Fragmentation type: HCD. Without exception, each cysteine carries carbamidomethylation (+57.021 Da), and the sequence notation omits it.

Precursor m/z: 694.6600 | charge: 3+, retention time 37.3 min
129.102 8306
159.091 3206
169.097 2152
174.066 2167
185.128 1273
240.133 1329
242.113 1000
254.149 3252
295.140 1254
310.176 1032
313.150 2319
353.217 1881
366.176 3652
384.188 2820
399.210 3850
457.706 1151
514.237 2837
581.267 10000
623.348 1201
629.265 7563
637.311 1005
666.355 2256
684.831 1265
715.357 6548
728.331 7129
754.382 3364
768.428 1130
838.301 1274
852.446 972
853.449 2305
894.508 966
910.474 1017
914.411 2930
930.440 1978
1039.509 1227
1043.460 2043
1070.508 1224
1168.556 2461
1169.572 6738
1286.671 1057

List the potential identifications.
{"GDRQPTVVGEEWVDDHSR": "firm"}

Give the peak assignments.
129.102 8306 ?
159.091 3206 imm(W)
169.097 2152 ?
174.066 2167 ?
185.128 1273 ?
240.133 1329 ?
242.113 1000 ?
254.149 3252 ?
295.140 1254 ?
310.176 1032 ?
313.150 2319 ?
353.217 1881 ?
366.176 3652 ?
384.188 2820 ?
399.210 3850 y3
457.706 1151 y7++
514.237 2837 y4
581.267 10000 ?
623.348 1201 ?
629.265 7563 y5
637.311 1005 b6-H2O
666.355 2256 ?
684.831 1265 ?
715.357 6548 ?
728.331 7129 y6
754.382 3364 b7
768.428 1130 ?
838.301 1274 ?
852.446 972 ?
853.449 2305 b8
894.508 966 ?
910.474 1017 b9
914.411 2930 y7
930.440 1978 ?
1039.509 1227 b10
1043.460 2043 y8
1070.508 1224 ?
1168.556 2461 b11
1169.572 6738 ?
1286.671 1057 ?

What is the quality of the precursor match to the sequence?
The computed m/z is 694.6594; the error is therefore +0.9 ppm.

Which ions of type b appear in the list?
b7, b8, b9, b10 and b11.

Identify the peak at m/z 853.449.
The peak at m/z 853.449 comes from b8, that is, the first 8 residues (GDRQPTVV), charge 1+.